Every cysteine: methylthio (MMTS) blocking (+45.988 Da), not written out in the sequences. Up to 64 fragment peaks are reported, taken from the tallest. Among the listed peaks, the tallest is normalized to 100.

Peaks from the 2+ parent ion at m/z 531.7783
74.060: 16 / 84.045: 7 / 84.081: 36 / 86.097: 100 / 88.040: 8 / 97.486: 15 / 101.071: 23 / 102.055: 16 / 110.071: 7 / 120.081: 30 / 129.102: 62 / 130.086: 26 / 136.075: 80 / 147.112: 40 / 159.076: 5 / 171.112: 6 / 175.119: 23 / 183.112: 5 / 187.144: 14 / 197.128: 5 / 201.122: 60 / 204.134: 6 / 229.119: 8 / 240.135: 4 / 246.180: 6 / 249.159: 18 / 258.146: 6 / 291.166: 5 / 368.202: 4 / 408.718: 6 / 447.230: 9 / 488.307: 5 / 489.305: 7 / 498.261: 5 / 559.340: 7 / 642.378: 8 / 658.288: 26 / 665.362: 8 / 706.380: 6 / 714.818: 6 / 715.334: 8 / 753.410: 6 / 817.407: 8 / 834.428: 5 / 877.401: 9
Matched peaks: imm(E-H2O) (84.045); imm(K-NH3) (84.081); imm(L/I) (86.097); a1 (88.040); imm(Q) (101.071); imm(E) (102.055); y1-H2O (129.102); y1-NH3 (130.086); y1 (147.112); a2 (201.122); b2 (229.119); y2 (246.180); y7-H2O++ (408.718); y4 (488.307); y5 (559.340); y6-CH4SO (642.378); y6 (706.380); y7-NH3 (817.407); y7 (834.428)
What it could be:
  DLQM(+15.99)AELVK	0.99
PTMs: oxidation on M4; Formula: C45H79N11O16S; Calculated monoisotopic mass: 1061.5427 Da; Precursor mass error: -0.6 ppm; Species: Saccharomyces cerevisiae; Observed mass: 1061.542 Da; Residues whose order the peaks leave open: D1-L2, E6-L7

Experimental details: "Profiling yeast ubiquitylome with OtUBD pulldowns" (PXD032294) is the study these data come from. Sample from Saccharomyces cerevisiae. Experimental condition: material: whole cell lysate, affinity pulldown eluate; medium: YPD; time: mid-exponential phase. The digest was prepared with trypsin. The peptides were measured on Q Exactive.